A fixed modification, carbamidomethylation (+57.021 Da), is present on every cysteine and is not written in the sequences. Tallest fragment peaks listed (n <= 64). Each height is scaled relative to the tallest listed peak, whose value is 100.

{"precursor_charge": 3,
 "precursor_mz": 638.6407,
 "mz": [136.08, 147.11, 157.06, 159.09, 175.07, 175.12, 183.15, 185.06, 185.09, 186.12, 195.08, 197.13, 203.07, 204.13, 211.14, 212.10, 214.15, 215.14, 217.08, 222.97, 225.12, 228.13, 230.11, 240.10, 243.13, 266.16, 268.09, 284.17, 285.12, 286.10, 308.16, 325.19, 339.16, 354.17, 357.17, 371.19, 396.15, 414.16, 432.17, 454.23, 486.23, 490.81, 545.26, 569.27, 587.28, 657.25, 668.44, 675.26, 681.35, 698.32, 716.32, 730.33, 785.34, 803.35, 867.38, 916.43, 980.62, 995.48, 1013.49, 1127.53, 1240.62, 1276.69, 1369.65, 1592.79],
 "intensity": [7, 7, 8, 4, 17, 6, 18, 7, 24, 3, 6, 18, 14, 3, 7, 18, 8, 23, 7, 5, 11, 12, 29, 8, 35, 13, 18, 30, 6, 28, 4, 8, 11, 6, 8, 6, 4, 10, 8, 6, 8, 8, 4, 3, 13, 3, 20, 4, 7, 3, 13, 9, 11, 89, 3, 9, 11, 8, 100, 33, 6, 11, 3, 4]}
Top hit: DSTQIEINPLSETSDHK (0.99)
Chemical formula: C79H128N22O33
Calculated monoisotopic mass: 1912.9014 Da
Mass error: -0.6 ppm
Intensity explained: 74%
Bonds covered: 13 of 16
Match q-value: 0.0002
Measured neutral mass: 1912.900 Da
Stretches of unproven order: D1-S2, T3-Q4, S14-D15
Fragment ions: 147.11 = y1 +K, 284.17 = y2 +H, 486.23 = y4 +SD, 587.28 = y5 +T, 716.32 = y6 +E, 803.35 = y7 +S, 916.43 = y8 +L, 1013.49 = y9 +P, 1127.53 = y10 +N, 1240.62 = y11 +I, 203.07 = b2 +DS, 432.17 = b4 +TQ, 545.26 = b5 +I, 266.16 = y2-H2O, 569.27 = y5-H2O, 785.34 = y7-H2O, 995.48 = y9-H2O, 1592.79 = y14-H2O, 185.06 = b2-H2O, 286.10 = b3-H2O, 414.16 = b4-H2O, 175.07 = a2, 183.15 = internal PL-CO, 211.14 = internal PL, 212.10 = internal NP, 215.14 = internal IE-CO, 217.08 = internal SE, 225.12 = internal IE-H2O, 228.13 = internal IN, 230.11 = internal TQ, 243.13 = internal IE, 325.19 = internal INP, 339.16 = internal EIN-H2O, 357.17 = internal EIN, 371.19 = internal QIE, 454.23 = internal EINP

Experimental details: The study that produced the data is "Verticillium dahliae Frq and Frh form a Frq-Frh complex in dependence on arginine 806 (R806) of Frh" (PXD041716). The sample originates from Verticillium dahliae JR2. Conditions of this sample: strain: JR2; material: mycelium; medium: simulated xylem medium; time: 2 days; extract: GFP pull-down eluate. Digestion of the proteins employed trypsin. The instrument used was Q Exactive HF. Note that fragments of known charge are reported as if singly charged.